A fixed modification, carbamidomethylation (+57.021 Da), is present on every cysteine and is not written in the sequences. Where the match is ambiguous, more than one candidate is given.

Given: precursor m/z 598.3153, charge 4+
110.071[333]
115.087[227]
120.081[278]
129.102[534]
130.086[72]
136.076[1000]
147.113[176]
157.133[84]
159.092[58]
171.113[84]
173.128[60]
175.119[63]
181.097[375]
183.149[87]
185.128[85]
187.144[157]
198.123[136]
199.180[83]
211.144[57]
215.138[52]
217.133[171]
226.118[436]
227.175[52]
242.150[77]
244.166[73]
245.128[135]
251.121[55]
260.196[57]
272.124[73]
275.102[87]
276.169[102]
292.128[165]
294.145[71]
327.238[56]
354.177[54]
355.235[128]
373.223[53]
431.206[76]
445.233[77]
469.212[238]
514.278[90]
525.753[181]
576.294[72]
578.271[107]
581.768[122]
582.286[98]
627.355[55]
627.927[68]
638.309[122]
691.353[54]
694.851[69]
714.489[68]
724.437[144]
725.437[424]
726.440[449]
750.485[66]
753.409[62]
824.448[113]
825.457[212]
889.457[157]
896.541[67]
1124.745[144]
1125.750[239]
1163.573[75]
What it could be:
1. PQPQQDSLMHLLIPTLFHM(ox)K, probability 99%
Formula: C108H172N28O29S2
Monoisotopic mass: 2389.2286 Da
Error: +1.4 ppm
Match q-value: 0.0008
From protein: Proteasome adapter and scaffold protein ECM29 (ECPAS, Q5VYK3)
Residues: 130-149
Protein's organism: Homo sapiens
Precursor neutral mass: 2389.232 Da
Residues whose order the peaks leave open: P1-Q2, P3-H10, P14-T15
Ions assigned: 110.07 = imm. H; 120.08 = imm. F; 129.10 = y1-H2O; 130.09 = y1-NH3; 147.11 = y1; 198.12 = a2; 226.12 = b2; 294.15 = y2; 354.18 = internal QPQ; 431.21 = y3; 445.23 = y7²⁺; 514.28 = y4-CH4SO; 578.27 = y4; 581.77 = b10²⁺; 627.36 = y5-CH4SO; 638.31 = b11²⁺; 691.35 = y5; 694.85 = b12²⁺; 825.46 = y7-CH4SO; 889.46 = y7

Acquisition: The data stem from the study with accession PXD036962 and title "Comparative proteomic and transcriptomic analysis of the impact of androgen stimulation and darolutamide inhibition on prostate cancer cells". Sample source (organism): Homo sapiens. Experimental condition: strain: VCaP; material: prostate cancer cell line. Peptides were produced with trypsin as the protease. Spectra were acquired by HCD fragmentation; the instrument was Q Exactive Plus.